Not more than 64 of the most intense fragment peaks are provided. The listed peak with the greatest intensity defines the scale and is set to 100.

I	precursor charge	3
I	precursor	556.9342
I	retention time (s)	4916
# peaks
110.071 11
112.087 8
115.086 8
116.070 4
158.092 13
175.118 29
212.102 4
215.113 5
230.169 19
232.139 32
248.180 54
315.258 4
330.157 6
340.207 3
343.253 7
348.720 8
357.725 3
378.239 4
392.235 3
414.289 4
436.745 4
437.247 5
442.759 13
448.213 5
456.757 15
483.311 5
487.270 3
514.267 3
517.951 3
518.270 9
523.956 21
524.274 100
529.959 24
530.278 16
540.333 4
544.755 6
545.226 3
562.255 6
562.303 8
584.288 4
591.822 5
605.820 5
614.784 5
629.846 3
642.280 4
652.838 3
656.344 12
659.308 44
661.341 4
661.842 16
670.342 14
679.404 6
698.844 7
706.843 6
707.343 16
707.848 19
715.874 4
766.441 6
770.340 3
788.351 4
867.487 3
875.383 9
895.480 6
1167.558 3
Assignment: [TMT6plex]-LAS[Phospho]GRSEPNSEGR (prob. 99%)
Theoretical neutral mass: 1667.7831 Da
Mass error: -1.4 ppm
Share of listed intensity explained: 55%
Backbone bonds with an ion: 10 of 12
Source protein: Cilia- and flagella-associated protein 91 (CHLRE_07g330700v5, A0A2K3DJU2)
Taxon: Chlamydomonas reinhardtii
Precursor neutral mass: 1667.781 Da
Order not fixed by the main ion series: G4-R5, S10-E11
Peak assignments:
112.087 → imm R-NH3
158.092 → y1-NH3
175.118 → y1
212.102 → internal PN
215.113 → y2-NH3
230.169 → cleaved tag
232.139 → y2
315.258 → a1
330.157 → y6++
343.253 → b1
348.720 → b5-H3PO4++
392.235 → b6-H3PO4++
414.289 → b2
448.213 → y4
456.757 → b7-H3PO4++
483.311 → b3-H3PO4
524.274 → p-H3PO4+++
540.333 → b4-H3PO4
544.755 → y10++
545.226 → y5-NH3
562.255 → y5
562.303 → b9-H3PO4++
605.820 → b10-H3PO4++
614.784 → y12-H3PO4++
642.280 → y6-NH3
659.308 → y6
670.342 → b11-H3PO4++
770.340 → y7-H2O
788.351 → y7
875.383 → y8

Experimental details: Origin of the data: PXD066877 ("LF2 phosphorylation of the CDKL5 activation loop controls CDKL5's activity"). The biological material was derived from Chlamydomonas reinhardtii. The sample: method: TMT 6-plex, Q Exactive Plus. Proteolysis was carried out with trypsin. Fragmentation = HCD.